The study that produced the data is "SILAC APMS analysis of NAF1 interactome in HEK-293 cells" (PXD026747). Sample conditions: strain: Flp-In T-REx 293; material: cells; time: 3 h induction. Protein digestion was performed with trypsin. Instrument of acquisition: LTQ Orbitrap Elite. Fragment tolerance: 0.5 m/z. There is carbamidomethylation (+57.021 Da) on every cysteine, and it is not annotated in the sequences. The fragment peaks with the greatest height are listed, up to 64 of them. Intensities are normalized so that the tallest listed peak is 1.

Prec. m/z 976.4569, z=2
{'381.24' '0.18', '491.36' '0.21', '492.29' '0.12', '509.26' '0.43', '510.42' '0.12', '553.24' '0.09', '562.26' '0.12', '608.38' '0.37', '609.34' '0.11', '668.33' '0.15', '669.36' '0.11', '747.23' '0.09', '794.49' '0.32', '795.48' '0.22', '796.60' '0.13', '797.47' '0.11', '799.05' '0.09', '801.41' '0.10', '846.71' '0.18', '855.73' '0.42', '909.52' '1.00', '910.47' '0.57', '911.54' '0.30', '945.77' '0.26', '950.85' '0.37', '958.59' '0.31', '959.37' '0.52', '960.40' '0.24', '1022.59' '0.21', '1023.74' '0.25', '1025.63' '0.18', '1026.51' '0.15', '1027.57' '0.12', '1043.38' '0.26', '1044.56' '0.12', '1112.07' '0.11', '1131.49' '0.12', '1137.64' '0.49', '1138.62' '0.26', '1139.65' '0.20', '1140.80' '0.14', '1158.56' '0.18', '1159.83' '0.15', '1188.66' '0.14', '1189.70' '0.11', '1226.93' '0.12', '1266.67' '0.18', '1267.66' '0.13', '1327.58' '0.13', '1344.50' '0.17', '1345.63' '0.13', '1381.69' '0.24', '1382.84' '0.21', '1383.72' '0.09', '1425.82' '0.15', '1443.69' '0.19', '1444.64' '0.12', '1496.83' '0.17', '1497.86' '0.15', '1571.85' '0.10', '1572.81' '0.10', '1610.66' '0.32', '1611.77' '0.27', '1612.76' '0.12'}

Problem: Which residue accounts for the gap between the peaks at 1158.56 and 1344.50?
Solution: They sit 185.94 apart, and that matches tryptophan (W) (residue mass 186.08).

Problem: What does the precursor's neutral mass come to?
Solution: The expression (m/z − 1.00728) × 2 evaluates to 1950.899 Da.

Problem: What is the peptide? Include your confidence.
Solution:
  ELVNDDEDIDWVQTEK(+4) 99%

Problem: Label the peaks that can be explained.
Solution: 381.24: y3, 509.26: y4, 608.38: y5, 794.49: y6, 909.52: y7, 1022.59: y8, 1137.64: y9, 1266.67: y10, 1381.69: y11, 1496.83: y12, 1610.66: y13, 855.73: y14(2+), 1043.38: b9, 1158.56: b10, 1344.50: b11, 1443.69: b12, 1571.85: b13, 491.36: y4-H2O, 553.24: b5-H2O, 668.33: b6-H2O, 1327.58: b11-NH3, 510.42: y4 13C, 609.34: y5 13C, 910.47: y7 13C, 1044.56: b9 13C, 1138.62: y9 13C, 1267.66: y10 13C, 1345.63: b11 13C, 1382.84: y11 13C, 1444.64: b12 13C, 1497.86: y12 13C, 1572.81: b13 13C, 1611.77: y13 13C